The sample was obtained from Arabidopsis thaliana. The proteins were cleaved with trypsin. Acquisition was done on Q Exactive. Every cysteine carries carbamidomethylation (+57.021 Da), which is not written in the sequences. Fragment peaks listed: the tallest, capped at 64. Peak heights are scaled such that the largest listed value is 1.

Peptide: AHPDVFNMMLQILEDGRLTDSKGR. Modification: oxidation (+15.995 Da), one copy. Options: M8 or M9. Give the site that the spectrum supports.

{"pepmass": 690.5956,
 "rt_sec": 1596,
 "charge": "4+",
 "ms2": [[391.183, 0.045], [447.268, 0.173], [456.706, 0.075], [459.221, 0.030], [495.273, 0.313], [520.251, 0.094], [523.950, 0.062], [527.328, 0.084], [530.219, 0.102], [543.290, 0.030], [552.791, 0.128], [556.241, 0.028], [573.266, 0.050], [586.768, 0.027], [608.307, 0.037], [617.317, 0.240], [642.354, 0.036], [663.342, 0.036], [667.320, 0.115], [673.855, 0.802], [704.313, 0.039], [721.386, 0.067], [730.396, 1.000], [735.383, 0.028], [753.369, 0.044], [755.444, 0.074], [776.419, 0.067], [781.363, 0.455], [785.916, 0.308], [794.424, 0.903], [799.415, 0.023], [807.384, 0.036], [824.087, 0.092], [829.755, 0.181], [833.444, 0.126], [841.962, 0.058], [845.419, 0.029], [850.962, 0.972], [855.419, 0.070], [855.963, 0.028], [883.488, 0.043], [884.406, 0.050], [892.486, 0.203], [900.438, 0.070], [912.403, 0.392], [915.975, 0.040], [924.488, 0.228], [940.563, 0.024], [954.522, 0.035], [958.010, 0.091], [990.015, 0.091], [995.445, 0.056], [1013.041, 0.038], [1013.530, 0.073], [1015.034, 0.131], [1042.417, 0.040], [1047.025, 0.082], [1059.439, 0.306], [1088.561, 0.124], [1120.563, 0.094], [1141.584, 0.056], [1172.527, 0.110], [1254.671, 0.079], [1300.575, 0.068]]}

b8^2+ at 456.706, b8 at 912.403 and y16^2+ at 924.488: consistent with M9, not with M8. Result: site M9, AHPDVFNMM(ox)LQILEDGRLTDSKGR.

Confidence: high
Ions assigned: [(391.183, "b7^2+"), (447.268, "y4"), (456.706, "b8^2+"), (459.221, "int(PDVF)"), (495.273, "y9^2+"), (520.251, "b5"), (530.219, "b9^2+"), (552.791, "y10^2+"), (573.266, "int(PDVFN)"), (586.768, "b10^2+"), (608.307, "y11-18^2+"), (617.317, "y11^2+"), (663.342, "y6"), (667.320, "b6"), (673.855, "y12^2+"), (721.386, "y13-18^2+"), (730.396, "y13^2+"), (753.369, "a7"), (776.419, "y7"), (781.363, "b7"), (785.916, "y14-17^2+"), (794.424, "y14^2+"), (841.962, "y15-18^2+"), (850.962, "y15^2+"), (884.406, "a8"), (892.486, "y16-64^2+"), (912.403, "b8"), (915.975, "y16-17^2+"), (924.488, "y16^2+"), (958.010, "y17-64^2+"), (990.015, "y17^2+"), (995.445, "b9-64"), (1015.034, "y18-64^2+"), (1042.417, "b9-17"), (1047.025, "y18^2+"), (1059.439, "b9"), (1088.561, "y19-64^2+"), (1120.563, "y19^2+"), (1172.527, "b10"), (1300.575, "b11")]